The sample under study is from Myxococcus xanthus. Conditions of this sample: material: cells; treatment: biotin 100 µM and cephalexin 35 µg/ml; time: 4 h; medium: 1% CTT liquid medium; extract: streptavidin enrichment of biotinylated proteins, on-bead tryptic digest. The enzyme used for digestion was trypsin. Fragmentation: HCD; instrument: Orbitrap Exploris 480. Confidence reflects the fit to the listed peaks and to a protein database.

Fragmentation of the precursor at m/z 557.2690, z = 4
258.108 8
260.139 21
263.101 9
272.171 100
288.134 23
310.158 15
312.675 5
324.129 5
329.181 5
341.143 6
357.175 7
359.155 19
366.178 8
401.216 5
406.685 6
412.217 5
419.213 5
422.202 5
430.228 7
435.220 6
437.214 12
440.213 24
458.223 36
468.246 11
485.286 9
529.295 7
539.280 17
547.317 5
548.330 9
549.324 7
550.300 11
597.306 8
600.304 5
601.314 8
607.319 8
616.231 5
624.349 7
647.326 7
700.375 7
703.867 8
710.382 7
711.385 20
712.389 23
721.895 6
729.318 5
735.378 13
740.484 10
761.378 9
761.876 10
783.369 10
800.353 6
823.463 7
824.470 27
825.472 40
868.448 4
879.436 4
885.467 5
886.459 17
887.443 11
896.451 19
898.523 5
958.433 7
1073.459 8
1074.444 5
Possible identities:
* DLHALGQFDGTALYEHADPR | high, 90%
Precursor error: -1.5 ppm | Source protein: 1,4-alpha-glucan branching enzyme GlgB (glgB, Q1D654) | Protein positions: 353-372 | Precursor neutral mass: 2225.047 Da
Assignments: 272.171 -> y2 | 324.129 -> internal-HAD | 366.178 -> b3 | 437.214 -> b4 | 550.300 -> b5 | 607.319 -> b6 | 735.378 -> b7
Likely also present: TWLYSIATR, 2+, precursor 555.80. Ions: 288.134 -> b2 | 401.216 -> b3 | 547.317 -> y5 | 710.382 -> y6 | 823.463 -> y7